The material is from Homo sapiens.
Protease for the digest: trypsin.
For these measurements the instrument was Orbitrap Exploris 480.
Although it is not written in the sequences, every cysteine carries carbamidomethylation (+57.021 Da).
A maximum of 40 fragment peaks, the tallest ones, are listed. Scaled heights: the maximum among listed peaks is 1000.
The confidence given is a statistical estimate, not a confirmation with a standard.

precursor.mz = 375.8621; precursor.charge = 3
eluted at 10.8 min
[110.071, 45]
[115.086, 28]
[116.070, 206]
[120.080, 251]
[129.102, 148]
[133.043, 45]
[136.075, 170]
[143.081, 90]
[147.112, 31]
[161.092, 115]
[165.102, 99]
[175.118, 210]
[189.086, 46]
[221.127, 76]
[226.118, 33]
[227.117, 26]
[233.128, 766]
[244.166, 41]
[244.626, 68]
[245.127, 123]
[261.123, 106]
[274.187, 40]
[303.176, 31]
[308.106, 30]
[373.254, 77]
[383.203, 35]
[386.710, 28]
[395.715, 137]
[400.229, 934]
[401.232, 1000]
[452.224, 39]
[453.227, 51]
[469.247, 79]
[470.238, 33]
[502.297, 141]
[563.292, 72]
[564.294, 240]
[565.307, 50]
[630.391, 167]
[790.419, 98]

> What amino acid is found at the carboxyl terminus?
That is arginine (R).

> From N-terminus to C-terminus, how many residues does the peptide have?
A total of 9 residues.

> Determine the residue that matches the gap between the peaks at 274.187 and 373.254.
The residue mass of valine (V) is 99.068, which matches the gap of 99.067.

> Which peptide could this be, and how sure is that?
STFCKEVVR
Confidence in the match: very strong, 99%

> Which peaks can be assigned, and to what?
immonium F 120.08
immonium C(cam) 133.04
a(2) 161.09
y(1) 175.12
b(2) 189.09
y(2) 274.19
y(3) 373.25
y(6)-H2O^2 386.71
y(6)^2 395.72
y(7)^2 469.25
y(4) 502.30
precursor^2 563.29
y(5) 630.39
y(6) 790.42

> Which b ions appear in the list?
b2.

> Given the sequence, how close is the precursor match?
Calculation gives m/z 375.8622, hence an error of -0.3 ppm.

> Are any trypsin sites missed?
1 missed: after K5.